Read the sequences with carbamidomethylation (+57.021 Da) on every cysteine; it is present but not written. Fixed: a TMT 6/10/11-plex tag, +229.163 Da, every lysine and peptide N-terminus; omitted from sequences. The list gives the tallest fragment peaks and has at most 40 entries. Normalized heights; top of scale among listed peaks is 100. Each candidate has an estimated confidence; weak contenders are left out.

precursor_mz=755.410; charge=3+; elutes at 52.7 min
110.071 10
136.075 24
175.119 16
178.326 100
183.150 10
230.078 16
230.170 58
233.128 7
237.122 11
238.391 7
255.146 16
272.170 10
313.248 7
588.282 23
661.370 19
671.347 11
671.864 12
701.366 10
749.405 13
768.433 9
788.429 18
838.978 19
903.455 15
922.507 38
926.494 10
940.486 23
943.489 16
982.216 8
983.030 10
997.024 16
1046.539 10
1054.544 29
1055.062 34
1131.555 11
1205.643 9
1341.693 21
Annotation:
* 230.17 = tag ion
* 922.51 = y9
* 588.28 = b3
* 940.49 = b16++
* 661.37 = y13++
* 838.98 = y16++
* 175.12 = y1
* 255.15 = y2-NH3
* 997.02 = b17++
* 943.49 = b6
* 749.41 = p-H2O+++
* 671.86 = b10++
* 701.37 = b4
* 272.17 = y2
* 768.43 = y7
* 1205.64 = y12-NH3
Candidates, best first: {"NEDLLEVGSRPGPASQLPR": "90%"}
Modifications: only the fixed ones
Theoretical neutral mass: 2263.2123 Da
Share of listed intensity explained: 46%
Backbone bonds with an ion: 8 of 18
Neutral mass: 2263.208 Da
Stretches of unproven order: N1-D3, L5-E6, V7-R10, P11-G12, P13-Q16

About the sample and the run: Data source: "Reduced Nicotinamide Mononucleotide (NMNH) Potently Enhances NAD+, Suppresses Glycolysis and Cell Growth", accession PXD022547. Material from Homo sapiens was analysed. Sample details: material: cultured cells. Digestion protease: trypsin. Measured on Orbitrap Fusion Lumos (HCD).